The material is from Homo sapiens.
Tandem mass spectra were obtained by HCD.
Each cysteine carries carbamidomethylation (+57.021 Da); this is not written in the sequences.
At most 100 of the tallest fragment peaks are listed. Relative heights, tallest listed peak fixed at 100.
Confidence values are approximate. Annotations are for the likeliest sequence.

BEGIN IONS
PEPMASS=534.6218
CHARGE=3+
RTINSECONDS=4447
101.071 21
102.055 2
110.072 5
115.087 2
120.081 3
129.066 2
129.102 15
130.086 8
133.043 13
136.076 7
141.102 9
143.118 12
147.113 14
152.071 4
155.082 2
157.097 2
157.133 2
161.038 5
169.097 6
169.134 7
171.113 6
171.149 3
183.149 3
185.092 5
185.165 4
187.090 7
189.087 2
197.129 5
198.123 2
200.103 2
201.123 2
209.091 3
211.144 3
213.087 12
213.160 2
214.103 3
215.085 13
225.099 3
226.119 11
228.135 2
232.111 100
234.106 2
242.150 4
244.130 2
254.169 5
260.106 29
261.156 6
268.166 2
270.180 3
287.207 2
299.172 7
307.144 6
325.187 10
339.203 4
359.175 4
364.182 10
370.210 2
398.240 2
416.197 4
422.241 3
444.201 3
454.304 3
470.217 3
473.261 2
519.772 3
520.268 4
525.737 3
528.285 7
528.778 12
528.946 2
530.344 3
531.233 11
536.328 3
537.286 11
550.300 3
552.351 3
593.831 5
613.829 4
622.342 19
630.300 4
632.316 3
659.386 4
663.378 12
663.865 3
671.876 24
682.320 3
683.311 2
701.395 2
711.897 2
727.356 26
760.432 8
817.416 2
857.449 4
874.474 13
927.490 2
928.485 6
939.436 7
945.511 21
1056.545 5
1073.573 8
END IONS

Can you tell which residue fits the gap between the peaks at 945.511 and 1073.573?
The gap is 128.062, which matches glutamine (Q), residue mass 128.059.

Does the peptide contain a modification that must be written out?
Negative.

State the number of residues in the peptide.
Residues: 14.

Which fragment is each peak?
mz,ion
147.113,y1
261.156,y2
530.344,y4
659.386,y5
760.432,y6
874.474,y7
945.511,y8
473.261,y8++
1073.573,y9
537.286,y9++
593.831,y10++
622.342,y11++
671.876,y12++
260.106,b2
359.175,b3
416.197,b4
129.102,y1-H2O
130.086,y1-NH3
244.130,y2-NH3
857.449,y7-NH3
928.485,y8-NH3
1056.545,y9-NH3
528.285,y9-H2O++
528.778,y9-NH3++
613.829,y11-NH3++
133.043,a1
232.111,a2
528.946,prec-NH3+++
143.118,int GI-CO
157.097,int VG
171.113,int GI
200.103,int QA
228.135,int IN
242.150,int IQ
270.180,int VGI
299.172,int GIQ
370.210,int GIQA
398.240,int VGIQ
101.071,Q immonium
102.055,E immonium

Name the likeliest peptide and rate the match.
CVVGIQANTERINK (0.99)

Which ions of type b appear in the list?
b2, b3 and b4.

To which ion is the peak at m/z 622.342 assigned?
The ion observed at m/z 622.342 is y11++. It represents the last 11 residues (GIQANTERINK), charge 2+.